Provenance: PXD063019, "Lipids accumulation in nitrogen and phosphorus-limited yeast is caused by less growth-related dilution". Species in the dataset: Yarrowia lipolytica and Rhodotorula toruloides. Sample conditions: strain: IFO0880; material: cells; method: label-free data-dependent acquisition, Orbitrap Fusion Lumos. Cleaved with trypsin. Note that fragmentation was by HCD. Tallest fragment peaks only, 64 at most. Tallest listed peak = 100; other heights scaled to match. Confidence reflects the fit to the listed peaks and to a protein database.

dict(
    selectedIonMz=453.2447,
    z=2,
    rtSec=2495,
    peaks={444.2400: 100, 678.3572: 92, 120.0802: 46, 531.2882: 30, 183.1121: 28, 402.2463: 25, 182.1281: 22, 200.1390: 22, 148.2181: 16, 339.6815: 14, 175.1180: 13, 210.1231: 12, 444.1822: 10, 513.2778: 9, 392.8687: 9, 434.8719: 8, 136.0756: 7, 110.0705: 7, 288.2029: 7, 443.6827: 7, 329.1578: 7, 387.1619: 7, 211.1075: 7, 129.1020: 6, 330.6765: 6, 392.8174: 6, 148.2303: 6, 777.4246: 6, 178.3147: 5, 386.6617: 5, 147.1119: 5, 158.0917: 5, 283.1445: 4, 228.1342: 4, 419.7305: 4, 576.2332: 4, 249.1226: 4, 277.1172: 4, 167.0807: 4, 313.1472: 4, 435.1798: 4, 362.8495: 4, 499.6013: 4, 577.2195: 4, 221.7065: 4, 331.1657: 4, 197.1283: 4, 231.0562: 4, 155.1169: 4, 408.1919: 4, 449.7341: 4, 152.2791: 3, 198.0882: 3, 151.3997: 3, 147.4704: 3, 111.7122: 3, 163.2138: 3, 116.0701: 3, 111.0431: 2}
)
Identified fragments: 175.1180 is y1 +R, 288.2029 is y2 +L, 402.2463 is y3 +N, 531.2882 is y4 +E, 678.3572 is y5 +F, 339.6815 is y5 2+, 777.4246 is y6 +V, 228.1342 is b2 +QV, 158.0917 is y1-NH3, 513.2778 is y4-H2O, 330.6765 is y5-H2O 2+, 331.1657 is y5-NH3 2+, 210.1231 is b2-H2O, 211.1075 is b2-NH3, 200.1390 is a2, 444.2400 is p-H2O 2+, 249.1226 is FE-CO internal, 277.1172 is FE internal, 120.0802 is Imm-F
Leading candidate: QVFENLR - 99%
Mods: none
Formula: C40H64N12O12
Theoretical neutral mass: 904.4767 Da
Explained intensity: 63%
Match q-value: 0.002
Neutral mass: 904.475 Da
Peptide ends: one end was not made by the enzyme
Stretches of unproven order: none